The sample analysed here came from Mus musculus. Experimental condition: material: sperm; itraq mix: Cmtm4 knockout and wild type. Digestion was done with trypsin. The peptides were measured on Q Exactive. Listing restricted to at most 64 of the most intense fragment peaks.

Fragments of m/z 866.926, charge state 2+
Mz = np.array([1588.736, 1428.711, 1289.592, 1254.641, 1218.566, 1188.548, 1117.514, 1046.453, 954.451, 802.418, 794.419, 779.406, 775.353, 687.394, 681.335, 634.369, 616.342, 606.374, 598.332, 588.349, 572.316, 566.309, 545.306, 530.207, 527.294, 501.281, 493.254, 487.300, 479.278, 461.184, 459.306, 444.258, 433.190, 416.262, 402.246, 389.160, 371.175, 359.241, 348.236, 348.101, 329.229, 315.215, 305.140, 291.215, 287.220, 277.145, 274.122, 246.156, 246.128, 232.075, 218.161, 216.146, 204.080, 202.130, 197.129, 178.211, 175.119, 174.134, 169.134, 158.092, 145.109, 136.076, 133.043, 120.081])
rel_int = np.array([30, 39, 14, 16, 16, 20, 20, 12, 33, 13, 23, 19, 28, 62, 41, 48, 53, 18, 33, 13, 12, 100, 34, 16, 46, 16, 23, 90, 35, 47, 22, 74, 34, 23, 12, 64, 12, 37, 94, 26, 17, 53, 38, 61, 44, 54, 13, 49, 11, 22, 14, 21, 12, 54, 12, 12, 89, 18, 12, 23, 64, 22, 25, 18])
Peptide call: [iTRAQ4plex]-GLETAYC[Carbamidomethyl]IDSMGK[iTRAQ4plex] - 0.99
Modifications: an iTRAQ 4-plex tag on the N-terminus, carbamidomethylation on C7 and an iTRAQ 4-plex tag on K13
Elemental formula: C68[13C]6H121N17[15N]2O24S2
Monoisotopic mass: 1731.8415 Da
Intensity explained: 49%
Bond coverage: 12 of 12
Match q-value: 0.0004
Protein: N-acetylgalactosaminyltransferase 7 (Galnt7, Q80VA0)
Organism: Mus musculus
Marked peaks: 566.309 = y4; 348.236 = y2; 444.258 = b3; 145.109 = cleaved tag; 291.215 = y1; 202.130 = b1; 616.342 = b5; 315.215 = b2; 527.294 = b4-18; 287.220 = a2; 681.335 = y5; 479.278 = y3; 545.306 = b4; 954.451 = y7; 598.332 = b5-18; 133.043 = immonium C(cam); 416.262 = a3; 794.419 = y6; 136.076 = immonium Y; 1188.548 = y9; 1117.514 = y8; 779.406 = b6; 174.134 = a1; 1289.592 = y10; 588.349 = a5; 274.122 = C[Carbamidomethyl]I internal; 246.128 = C[Carbamidomethyl]I-28 internal